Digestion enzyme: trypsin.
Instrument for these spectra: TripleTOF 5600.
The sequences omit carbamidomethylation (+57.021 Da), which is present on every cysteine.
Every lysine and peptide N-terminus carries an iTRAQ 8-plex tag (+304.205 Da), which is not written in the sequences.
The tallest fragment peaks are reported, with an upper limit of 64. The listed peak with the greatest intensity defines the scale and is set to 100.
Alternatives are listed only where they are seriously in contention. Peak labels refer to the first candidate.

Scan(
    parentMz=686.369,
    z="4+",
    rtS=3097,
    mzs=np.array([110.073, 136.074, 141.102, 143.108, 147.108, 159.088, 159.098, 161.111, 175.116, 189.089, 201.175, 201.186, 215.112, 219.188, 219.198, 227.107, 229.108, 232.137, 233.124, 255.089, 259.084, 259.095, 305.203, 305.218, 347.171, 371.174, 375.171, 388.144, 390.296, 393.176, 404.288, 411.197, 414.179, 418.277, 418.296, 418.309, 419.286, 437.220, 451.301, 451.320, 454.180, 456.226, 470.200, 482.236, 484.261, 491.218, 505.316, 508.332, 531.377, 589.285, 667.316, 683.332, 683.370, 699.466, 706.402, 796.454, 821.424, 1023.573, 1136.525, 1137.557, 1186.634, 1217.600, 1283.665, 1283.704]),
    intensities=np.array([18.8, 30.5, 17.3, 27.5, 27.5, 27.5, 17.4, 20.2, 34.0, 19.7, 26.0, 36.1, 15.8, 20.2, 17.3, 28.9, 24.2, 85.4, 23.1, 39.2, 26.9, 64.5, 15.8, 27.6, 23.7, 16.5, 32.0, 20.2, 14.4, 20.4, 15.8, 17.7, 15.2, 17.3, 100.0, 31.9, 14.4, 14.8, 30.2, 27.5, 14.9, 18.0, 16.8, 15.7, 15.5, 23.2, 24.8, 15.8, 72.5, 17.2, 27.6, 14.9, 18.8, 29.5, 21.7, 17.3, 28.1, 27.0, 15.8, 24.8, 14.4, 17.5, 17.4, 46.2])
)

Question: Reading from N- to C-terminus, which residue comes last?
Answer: R (arginine).

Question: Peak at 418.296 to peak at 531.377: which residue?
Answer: Taking the difference yields 113.081, in agreement with leucine or isoleucine (L/I), residue mass 113.084.

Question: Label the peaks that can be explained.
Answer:
* 175.116 = y1 +R
* 232.137 = y2 +G
* 456.226 = y4 +SH
* 683.370 = y6 +NL
* 796.454 = y7 +I
* 1023.573 = y9 +NI
* 1186.634 = y10 +Y
* 1283.704 = y11 +P
* 821.424 = y15++
* 418.296 = b1 +L
* 531.377 = b2 +L
* 699.466 = b4 +PA
* 215.112 = y2-NH3
* 390.296 = a1
* 470.200 = int. PAWD
* 110.073 = Imm-H
* 136.074 = Imm-Y

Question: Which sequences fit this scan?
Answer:
- LLPAWDTSTGIPYNIINLSHGR (near certain, 99%)